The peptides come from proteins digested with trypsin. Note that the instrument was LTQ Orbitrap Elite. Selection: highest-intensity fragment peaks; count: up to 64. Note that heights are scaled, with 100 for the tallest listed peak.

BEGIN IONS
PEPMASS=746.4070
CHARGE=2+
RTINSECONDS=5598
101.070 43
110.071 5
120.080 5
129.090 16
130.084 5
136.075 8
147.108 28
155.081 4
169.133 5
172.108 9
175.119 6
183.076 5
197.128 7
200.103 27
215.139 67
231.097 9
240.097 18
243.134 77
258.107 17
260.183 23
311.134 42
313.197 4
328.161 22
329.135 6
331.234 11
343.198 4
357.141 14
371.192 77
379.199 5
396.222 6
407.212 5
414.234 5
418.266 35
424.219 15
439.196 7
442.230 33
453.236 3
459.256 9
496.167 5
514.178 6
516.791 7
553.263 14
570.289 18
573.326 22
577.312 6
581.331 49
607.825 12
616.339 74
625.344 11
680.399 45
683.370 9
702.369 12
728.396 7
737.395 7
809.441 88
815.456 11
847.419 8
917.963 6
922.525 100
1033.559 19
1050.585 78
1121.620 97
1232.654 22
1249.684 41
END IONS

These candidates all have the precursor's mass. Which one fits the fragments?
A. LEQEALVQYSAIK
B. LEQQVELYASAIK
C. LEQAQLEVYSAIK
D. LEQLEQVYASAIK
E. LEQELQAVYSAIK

C. Count of matched b and y ions: 8 for A, 7 for B, 15 for C, 7 for D and 9 for E.

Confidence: 99%
Interpreted peaks: {"y3+ +AIK": 331.234, "y4+ +S": 418.266, "y5+ +Y": 581.331, "y6+ +V": 680.399, "y7+ +E": 809.441, "y8+ +L": 922.525, "y9+ +Q": 1050.585, "y10+ +A": 1121.620, "y11+ +Q": 1249.684, "y11++": 625.344, "b2+ +LE": 243.134, "b3+ +Q": 371.192, "b4+ +A": 442.230, "b5+ +Q": 570.289, "b6+ +L": 683.370, "y7-H2O++": 396.222, "y9-NH3+": 1033.559, "y9-H2O++": 516.791, "y11-NH3+": 1232.654, "y11-H2O++": 616.339, "b4-H2O+": 424.219, "b5-NH3+": 553.263, "a2+": 215.139, "a3+": 343.198, "a4+": 414.234, "precursor-H2O++": 737.395, "internal QA-CO": 172.108, "internal QA": 200.103, "internal EQ-H2O": 240.097, "internal EQ": 258.107, "internal QAQ": 328.161, "Q immonium": 101.070, "Y immonium": 136.075}